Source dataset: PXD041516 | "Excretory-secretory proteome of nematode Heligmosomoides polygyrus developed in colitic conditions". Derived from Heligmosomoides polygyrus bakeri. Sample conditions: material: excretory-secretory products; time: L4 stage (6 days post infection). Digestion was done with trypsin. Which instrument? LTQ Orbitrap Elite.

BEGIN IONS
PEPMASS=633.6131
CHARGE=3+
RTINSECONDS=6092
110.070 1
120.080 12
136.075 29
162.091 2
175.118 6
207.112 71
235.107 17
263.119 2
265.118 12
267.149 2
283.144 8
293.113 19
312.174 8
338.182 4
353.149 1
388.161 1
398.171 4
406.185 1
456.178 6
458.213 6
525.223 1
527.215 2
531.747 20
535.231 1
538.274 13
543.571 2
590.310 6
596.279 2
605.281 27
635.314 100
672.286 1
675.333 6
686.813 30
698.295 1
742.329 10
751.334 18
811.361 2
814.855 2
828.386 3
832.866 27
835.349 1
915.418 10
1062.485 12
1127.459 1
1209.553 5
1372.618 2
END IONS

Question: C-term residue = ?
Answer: Arginine, symbol R.

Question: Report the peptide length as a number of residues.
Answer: A total of 14 residues.

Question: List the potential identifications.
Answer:
  SFYEYFFSH(ox)HPEHR 0.90

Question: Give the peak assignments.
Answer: 175.12 y1 | 312.17 y2 | 538.27 y4 | 675.33 y5 | 828.39 y6 | 915.42 y7 | 458.21 y7++ | 1062.49 y8 | 531.75 y8++ | 1209.55 y9 | 605.28 y9++ | 1372.62 y10 | 686.81 y10++ | 751.33 y11++ | 832.87 y12++ | 235.11 b2 | 398.17 b3 | 527.22 b4 | 811.36 y6-NH3 | 406.19 y6-NH3++ | 596.28 y9-H2O++ | 742.33 y11-H2O++ | 207.11 a2 | 265.12 int(YE-CO) | 293.11 int(YE) | 388.16 int(FSH(ox)) | 456.18 int(YEY) | 525.22 int(FSH(ox)H) | 535.23 int(FFSH(ox)) | 110.07 imm H | 120.08 imm F | 136.08 imm Y

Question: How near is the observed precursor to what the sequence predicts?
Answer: Theory gives m/z 633.6130; the error is then +0.1 ppm.

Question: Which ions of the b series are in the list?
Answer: b2, b3 and b4.

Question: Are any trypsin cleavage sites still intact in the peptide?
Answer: None.

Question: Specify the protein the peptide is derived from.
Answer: Myoglobin-1 (myb-1, G3C8V8), residues 49 to 62.